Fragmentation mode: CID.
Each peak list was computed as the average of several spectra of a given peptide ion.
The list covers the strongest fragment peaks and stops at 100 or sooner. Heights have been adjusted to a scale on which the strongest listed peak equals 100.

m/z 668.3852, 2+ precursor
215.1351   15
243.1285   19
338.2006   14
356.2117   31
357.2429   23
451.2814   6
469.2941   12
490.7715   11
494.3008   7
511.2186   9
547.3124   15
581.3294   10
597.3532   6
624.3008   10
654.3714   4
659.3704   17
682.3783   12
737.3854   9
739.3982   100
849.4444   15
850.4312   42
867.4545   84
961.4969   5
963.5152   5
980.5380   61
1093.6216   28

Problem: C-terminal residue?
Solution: The residue is lysine (K).

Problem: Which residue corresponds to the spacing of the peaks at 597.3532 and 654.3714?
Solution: Measured gap 57.0182 versus residue mass 57.0215: a match to glycine (G).

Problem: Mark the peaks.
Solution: 357.2429 (y3 +PLK) | 494.3008 (y4 +H) | 581.3294 (y5 +S) | 682.3783 (y6 +T) | 739.3982 (y7 +G) | 867.4545 (y8 +Q) | 980.5380 (y9 +L) | 490.7715 (y9++) | 1093.6216 (y10 +L) | 547.3124 (y10++) | 243.1285 (b2 +EI) | 356.2117 (b3 +L) | 469.2941 (b4 +L) | 597.3532 (b5 +Q) | 654.3714 (b6 +G) | 849.4444 (y8-H2O) | 850.4312 (y8-NH3) | 963.5152 (y9-NH3) | 338.2006 (b3-H2O) | 451.2814 (b4-H2O) | 961.4969 (b9-H2O) | 215.1351 (a2) | 659.3704 (prec-H2O++)

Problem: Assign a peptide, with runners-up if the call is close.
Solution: EILLQGTSHPLK (99%)

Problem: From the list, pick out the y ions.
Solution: y3, y4, y5, y6, y7, y8, y9 and y10.